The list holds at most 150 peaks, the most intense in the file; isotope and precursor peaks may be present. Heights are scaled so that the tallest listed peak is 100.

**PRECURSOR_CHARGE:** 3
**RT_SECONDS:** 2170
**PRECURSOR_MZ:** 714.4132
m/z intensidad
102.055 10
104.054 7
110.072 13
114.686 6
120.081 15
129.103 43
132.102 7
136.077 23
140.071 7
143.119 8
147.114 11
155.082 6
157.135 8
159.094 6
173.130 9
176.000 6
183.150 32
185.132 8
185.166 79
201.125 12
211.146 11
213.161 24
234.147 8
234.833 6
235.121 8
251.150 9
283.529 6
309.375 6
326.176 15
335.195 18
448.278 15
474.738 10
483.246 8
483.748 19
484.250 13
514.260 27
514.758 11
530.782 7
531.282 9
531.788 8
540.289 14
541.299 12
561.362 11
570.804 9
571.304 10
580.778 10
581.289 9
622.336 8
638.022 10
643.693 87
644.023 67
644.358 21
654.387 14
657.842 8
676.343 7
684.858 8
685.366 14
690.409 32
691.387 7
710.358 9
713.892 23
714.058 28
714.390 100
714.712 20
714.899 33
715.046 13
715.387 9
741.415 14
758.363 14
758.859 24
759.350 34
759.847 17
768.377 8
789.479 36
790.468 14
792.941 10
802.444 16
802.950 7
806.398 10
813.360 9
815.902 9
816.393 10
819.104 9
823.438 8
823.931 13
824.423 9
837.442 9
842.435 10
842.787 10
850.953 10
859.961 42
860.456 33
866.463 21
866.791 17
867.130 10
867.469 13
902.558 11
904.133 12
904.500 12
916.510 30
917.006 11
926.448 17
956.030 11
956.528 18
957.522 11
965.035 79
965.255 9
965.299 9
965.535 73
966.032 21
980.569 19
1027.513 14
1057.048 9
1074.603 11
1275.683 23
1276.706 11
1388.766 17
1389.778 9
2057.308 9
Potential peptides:
- IVPLDSKLSNGDIVEILTSK (very high, 99%)
Formula: C95H165N23O32; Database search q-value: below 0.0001; Precursor neutral mass: 2140.218 Da; Stretches of unproven order: I1-V2, S6-K7, S9-N10, G11-D12
Peak labels: 102.055 imm(E), 129.103 y_1-H2O, 147.114 y_1, 159.094 y_3-H2O++, 185.166 a_2, 213.161 b_2, 234.147 y_2, 335.195 y_3, 448.278 y_4, 541.299 internal-PLDSK, 561.362 y_5, 643.693 y_18+++, 644.023 y_18+++ iso1, 644.358 y_18+++ iso2, 654.387 internal-PLDSKL, 690.409 y_6, 789.479 y_7, 802.444 y_15++, 802.950 y_15++ iso1, 850.953 y_16-H2O++, 859.961 y_16++, 860.456 y_16++ iso1, 902.558 y_8, 916.510 y_17++, 917.006 y_17++ iso1, 956.030 y_18-H2O++, 956.528 y_18-NH3++, 965.035 y_18++, 965.535 y_18++ iso1, 966.032 y_18++ iso2, 1074.603 y_10, 1275.683 y_12, 1388.766 y_13, 1389.778 y_13 iso1

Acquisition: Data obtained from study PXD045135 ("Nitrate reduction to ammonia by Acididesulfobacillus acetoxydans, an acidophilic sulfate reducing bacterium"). Sample source (organism): Acididesulfobacillus acetoxydans. The sample: strain: DSM 29876; material: cells; medium: anoxic basal medium with glycerol and yeast extract; time: mid-exponential phase; treatment: sulfate as electron acceptor (20 mM sulfate). Digestion of the proteins employed trypsin. Tandem mass spectra were obtained on Orbitrap Exploris 480 by means of HCD fragmentation.